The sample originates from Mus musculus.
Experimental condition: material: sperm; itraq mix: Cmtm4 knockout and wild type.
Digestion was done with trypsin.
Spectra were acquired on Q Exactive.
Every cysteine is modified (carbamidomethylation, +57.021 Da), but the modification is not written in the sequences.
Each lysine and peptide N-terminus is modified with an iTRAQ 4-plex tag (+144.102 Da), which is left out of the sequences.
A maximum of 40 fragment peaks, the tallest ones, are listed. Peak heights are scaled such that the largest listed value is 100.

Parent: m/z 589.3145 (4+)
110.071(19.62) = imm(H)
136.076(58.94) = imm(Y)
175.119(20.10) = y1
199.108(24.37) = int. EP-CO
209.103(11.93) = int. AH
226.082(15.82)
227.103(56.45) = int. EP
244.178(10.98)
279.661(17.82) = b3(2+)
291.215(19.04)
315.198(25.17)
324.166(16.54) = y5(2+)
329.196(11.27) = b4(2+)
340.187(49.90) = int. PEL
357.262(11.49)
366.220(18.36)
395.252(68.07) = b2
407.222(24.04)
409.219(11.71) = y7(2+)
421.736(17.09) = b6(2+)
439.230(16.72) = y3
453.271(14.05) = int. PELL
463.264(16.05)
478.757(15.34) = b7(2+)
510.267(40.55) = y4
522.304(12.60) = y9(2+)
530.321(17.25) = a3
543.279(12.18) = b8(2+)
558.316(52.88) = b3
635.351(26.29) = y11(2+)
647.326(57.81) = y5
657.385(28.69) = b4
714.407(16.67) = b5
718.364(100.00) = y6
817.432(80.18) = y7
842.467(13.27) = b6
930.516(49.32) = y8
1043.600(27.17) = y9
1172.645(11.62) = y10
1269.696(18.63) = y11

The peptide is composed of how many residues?
19 residues in total.

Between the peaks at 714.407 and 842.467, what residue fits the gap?
gap=128.060; residue=glutamine (Q); residue mass=128.059

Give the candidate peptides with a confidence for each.
IHYVGQNEPELLVAHAYTR (0.99)

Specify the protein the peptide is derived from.
Heme oxygenase 2 (Hmox2, O70252), residues 137 to 155.

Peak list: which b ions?
b2, b3, b4, b5, b6, b7 and b8.

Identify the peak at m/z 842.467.
The ion b6 accounts for m/z 842.467: the first 6 residues (IHYVGQ), charge 1+.